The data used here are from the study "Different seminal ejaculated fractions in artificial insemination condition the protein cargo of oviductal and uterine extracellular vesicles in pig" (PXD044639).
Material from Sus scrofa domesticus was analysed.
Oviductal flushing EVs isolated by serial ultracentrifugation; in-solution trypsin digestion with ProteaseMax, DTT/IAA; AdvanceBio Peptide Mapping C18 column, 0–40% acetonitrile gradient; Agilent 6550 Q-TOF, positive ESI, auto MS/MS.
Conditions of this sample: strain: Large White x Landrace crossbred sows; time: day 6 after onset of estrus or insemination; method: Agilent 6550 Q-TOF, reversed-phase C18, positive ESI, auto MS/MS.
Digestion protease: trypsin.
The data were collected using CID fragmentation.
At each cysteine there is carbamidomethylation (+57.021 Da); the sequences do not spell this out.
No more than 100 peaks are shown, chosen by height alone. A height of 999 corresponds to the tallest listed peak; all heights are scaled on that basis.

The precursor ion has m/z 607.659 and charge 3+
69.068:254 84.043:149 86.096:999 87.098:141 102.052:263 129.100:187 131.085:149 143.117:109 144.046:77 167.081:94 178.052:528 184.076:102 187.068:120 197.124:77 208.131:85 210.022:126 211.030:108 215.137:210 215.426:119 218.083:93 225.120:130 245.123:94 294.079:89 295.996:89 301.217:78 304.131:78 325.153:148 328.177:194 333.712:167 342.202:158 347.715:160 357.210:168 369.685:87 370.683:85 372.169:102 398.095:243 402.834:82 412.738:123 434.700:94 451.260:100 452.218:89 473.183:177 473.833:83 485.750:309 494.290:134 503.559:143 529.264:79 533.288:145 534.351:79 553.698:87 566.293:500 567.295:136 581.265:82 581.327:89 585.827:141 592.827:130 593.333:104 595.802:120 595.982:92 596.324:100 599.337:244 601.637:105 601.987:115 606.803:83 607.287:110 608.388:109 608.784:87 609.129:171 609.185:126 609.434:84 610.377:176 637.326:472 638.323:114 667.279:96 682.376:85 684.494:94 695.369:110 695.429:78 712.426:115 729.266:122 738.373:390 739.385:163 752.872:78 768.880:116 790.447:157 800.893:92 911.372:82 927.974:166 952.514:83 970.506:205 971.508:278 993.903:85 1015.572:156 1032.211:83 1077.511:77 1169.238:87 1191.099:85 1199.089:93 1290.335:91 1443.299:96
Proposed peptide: EIKDIIEEITADYIR
Assignment confidence: very strong
Not ruled out: none
Mods: none
Formula: C81H133N19O28
Explained intensity: 38%
Bonds covered: 7 of 14
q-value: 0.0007
Stretches of unproven order: E1-I5, Y13-R15
Assignments:
y3	451.26
y4	566.29
y5	637.33
y6	738.37
y6^2	369.69
b5	599.34
b6	712.43
b8	970.51
b8^2	485.75
b10^2	592.83
b2-18	225.12
b5-18	581.33
b6-18^2	347.72
b8-18	952.51
b9-18^2	533.29
a1	102.05
a2	215.14
precursor-17^3	601.99
int DII	342.20
int IKD	357.21
imm(E-18)	84.04
imm(L/I)	86.10
imm(L/I) 13C	87.10
y4 13C	567.30
b10^2 13C	593.33